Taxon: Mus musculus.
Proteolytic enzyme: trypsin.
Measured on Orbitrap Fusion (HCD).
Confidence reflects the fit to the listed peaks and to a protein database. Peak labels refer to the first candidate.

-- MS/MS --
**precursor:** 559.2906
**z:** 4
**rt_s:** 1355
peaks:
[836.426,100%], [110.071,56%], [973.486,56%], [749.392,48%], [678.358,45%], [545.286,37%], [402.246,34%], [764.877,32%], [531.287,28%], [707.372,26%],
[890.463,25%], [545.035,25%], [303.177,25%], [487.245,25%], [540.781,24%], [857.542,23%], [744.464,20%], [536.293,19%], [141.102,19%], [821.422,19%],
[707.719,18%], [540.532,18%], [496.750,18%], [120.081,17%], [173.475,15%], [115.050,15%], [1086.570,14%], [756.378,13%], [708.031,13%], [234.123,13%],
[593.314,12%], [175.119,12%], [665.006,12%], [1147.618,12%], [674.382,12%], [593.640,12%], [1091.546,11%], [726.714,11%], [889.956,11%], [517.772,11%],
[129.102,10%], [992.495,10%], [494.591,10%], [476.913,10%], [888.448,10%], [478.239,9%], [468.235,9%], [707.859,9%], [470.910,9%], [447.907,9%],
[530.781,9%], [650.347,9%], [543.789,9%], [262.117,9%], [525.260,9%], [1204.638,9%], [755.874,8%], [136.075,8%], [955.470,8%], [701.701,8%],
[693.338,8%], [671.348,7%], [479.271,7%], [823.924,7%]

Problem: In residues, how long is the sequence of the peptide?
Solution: 19 residues.

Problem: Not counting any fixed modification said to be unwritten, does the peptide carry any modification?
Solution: Yes, the peptide carries a diglycine remnant of ubiquitin on K1.

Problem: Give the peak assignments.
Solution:
175.12  y1
303.18  y3
402.25  y4
531.29  y5
678.36  y6
749.39  y7
836.43  y8
973.49  y9
487.25  y9++
1086.57  y10
543.79  y10++
650.35  y12++
707.86  y13++
764.88  y14++
821.42  y15++
889.96  y16++
593.64  y16+++
593.31  b4
468.24  b7++
525.26  b8++
955.47  y9-H2O
478.24  y9-H2O++
755.87  y14-H2O++
110.07  imm(H)
120.08  imm(F)
756.38  y14-H2O++ M+1

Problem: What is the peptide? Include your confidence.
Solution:
1) K(+114.04)NVHINDNVLHSAFEVGAR 99%